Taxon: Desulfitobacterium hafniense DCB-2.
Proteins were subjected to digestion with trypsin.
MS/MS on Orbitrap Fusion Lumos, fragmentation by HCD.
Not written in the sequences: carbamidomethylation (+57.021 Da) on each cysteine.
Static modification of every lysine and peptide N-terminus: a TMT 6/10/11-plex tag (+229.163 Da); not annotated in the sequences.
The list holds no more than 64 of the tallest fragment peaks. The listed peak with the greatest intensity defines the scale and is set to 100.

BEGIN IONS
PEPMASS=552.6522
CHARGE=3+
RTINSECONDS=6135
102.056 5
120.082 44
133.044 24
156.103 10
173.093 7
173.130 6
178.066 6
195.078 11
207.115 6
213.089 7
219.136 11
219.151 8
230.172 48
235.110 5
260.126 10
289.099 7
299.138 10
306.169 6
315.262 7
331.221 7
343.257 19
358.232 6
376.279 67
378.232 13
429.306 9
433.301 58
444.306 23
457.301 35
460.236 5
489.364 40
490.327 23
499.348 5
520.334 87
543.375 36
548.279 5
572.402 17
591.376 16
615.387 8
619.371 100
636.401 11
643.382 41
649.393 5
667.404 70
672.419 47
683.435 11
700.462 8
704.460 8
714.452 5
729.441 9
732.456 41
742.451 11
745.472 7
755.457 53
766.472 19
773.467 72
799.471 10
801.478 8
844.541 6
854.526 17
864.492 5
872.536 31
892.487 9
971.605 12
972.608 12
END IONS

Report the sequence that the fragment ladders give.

The precursor is at m/z 552.6522, its charge is 3+, and its neutral mass is 1654.935 Da.

y ions in order from the C-terminus, measured from water plus a proton (19.018):
y1 376.279: +357.261 = K(+229.16)
y2 489.364: +113.085 = L/I
y3 636.401: +147.037 = M(+15.99)
From the last y ion to the intact peptide (MH+): 1019.54 = a gap, left open

b-ion ladder, read starting at the N-terminus, from a single proton (1.007):
b1 343.257: +342.250 = L/I with the terminal +229.16
b2 490.327: +147.070 = F
b3 619.371: +129.044 = E
b4 732.456: +113.085 = L/I
b5 892.487: +160.031 = C(+57.02)

From b 892.487, y 636.401 and the neutral mass: 128.06 = Q

Assigned peptide LFEICQM[Oxidation]LK, theoretical mass 1654.919 Da. Note that the steps do not separate L from I.

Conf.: very strong, 99%
Assignments: [(102.06, "imm(E)"), (120.08, "imm(F)"), (133.04, "imm(C(cam))"), (230.17, "intact tag"), (315.26, "a1"), (343.26, "b1"), (376.28, "y1"), (489.36, "y2"), (490.33, "b2"), (572.40, "y3-CH4SO"), (591.38, "a3"), (619.37, "b3"), (636.40, "y3"), (700.46, "y4-CH4SO"), (704.46, "a4"), (714.45, "b4-H2O"), (732.46, "b4"), (864.49, "a5"), (892.49, "b5")]